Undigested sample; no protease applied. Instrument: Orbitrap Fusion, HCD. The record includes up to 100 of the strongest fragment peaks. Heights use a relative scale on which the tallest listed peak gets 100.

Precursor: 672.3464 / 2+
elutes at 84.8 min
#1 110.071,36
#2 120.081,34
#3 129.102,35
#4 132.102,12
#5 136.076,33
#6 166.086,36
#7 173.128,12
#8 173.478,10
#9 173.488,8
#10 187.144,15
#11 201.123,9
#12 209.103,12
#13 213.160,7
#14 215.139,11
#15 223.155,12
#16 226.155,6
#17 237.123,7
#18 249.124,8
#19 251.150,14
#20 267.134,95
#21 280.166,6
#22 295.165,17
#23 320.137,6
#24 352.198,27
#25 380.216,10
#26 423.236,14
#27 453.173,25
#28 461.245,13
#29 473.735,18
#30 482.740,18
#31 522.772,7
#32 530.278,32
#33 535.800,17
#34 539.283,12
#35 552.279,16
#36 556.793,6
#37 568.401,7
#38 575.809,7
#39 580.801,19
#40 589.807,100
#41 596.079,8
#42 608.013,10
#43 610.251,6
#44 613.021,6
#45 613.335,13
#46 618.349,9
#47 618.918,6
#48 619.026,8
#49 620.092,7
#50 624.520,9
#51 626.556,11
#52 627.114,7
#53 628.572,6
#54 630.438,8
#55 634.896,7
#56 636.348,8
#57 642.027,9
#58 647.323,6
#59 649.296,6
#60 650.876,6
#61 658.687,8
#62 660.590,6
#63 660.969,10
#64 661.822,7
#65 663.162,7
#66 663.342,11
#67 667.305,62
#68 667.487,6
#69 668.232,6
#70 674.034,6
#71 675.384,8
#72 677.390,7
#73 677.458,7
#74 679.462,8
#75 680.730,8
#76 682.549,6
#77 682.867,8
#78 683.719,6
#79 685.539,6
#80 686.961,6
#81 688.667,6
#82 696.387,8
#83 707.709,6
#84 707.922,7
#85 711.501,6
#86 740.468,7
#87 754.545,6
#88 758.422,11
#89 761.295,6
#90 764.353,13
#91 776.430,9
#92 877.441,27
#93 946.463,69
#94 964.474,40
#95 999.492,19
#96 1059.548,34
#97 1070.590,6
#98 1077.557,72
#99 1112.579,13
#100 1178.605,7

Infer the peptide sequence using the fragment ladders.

A precursor at m/z 672.3464 with charge 2+ means a neutral mass of 1342.678 Da.

We read the y series from the C-terminus, starting from water plus a proton (19.018):
y1 166.086: +147.068 = F
y2 267.134: +101.048 = T
y3 380.216: +113.082 = L/I
y? 677.390: +297.174 = an unresolved gap
MH+ - last y ion: 666.30 = an unresolved gap

b ladder from the N-terminus, baseline proton = 1.007:
b2 215.139: +214.132 = a gap consistent with L/I + T
b3 352.198: +137.059 = H
b4 423.236: +71.038 = A
b5 552.279: +129.043 = E
b6 667.305: +115.026 = D
b7 764.353: +97.048 = P
b8 877.441: +113.088 = L/I
b9 964.474: +87.033 = S
b10 1077.557: +113.083 = L/I
b11 1178.605: +101.048 = T
From the last b ion to the whole peptide (MH+ - H2O): 147.07 = F

Reading, N- to C-terminus: [214.132 Da]HAEDPLSLTF (unresolved stretches are given as masses). Each L may be isoleucine.

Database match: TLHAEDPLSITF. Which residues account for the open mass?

The gap of 214.132 is TL, calculated 214.132.
The whole peptide comes to 1342.677 Da, against 1342.678 measured.

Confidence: very strong
Annotation:
- y1, 166.086
- y2, 267.134
- y3, 380.216
- y6, 677.390
- b2, 215.139
- b3, 352.198
- b4, 423.236
- b5, 552.279
- b6, 667.305
- b7, 764.353
- b8, 877.441
- b9, 964.474
- b9²⁺, 482.740
- b10, 1077.557
- b10²⁺, 539.283
- b11, 1178.605
- b11²⁺, 589.807
- y2-H2O, 249.124
- b6-H2O, 649.296
- b9-H2O, 946.463
- b9-H2O²⁺, 473.735
- b10-H2O, 1059.548
- b10-H2O²⁺, 530.278
- b11-H2O²⁺, 580.801
- a2, 187.144
- precursor-H2O²⁺, 663.342
- internal LS-CO, 173.128
- internal LS, 201.123
- internal HA, 209.103
- internal LH-CO, 223.155
- internal LH, 251.150
- internal HAED, 453.173
- H immonium, 110.071
- F immonium, 120.081